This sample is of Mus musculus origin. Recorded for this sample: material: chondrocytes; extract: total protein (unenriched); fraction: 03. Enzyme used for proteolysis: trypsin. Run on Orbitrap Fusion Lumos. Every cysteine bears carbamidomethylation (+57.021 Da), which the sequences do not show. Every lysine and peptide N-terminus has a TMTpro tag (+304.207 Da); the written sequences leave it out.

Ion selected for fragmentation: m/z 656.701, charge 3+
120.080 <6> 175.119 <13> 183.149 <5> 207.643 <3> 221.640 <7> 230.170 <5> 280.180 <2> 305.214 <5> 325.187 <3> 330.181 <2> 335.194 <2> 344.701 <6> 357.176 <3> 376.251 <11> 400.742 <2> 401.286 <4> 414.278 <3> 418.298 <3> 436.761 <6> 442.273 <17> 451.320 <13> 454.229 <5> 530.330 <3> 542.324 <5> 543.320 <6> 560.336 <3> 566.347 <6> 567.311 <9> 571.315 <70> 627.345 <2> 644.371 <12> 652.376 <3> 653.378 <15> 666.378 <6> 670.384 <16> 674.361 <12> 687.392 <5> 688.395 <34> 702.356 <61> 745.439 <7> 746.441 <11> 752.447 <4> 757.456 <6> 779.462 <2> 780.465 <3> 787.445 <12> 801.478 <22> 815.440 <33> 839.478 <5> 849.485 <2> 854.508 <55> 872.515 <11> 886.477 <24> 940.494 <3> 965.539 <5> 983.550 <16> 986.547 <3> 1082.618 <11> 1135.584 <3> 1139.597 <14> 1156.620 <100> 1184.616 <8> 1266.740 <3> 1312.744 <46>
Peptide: HEMLAVEPINELLR (0.99)
Monoisotopic mass: 1967.0835 Da | Matched intensity: 50% | Bonds covered: 12 of 13 | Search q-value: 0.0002 | Protein: Transient receptor potential cation channel subfamily V member 4 (Trpv4, Q9EPK8) | Measured neutral mass: 1967.081 Da | Order not shown by the fragments: none
Fragment ions: 571.315 b2, 702.356 b3, 854.508 y7, 815.440 b4, 886.477 b5, 442.273 b1, 983.550 y8, 175.119 y1, 787.445 a4, 674.361 a3, 644.371 y5, 1082.618 y9, 567.311 int(PINEL), 221.640 b1^2, 757.456 y6, 543.320 a2, 305.214 tag ion, 454.229 int(EPIN), 965.539 y8-18, 401.286 y3, 1266.740 y11, 357.176 int(INE), 414.278 a1, 325.187 int(PIN), 530.330 y4, 627.345 y5-17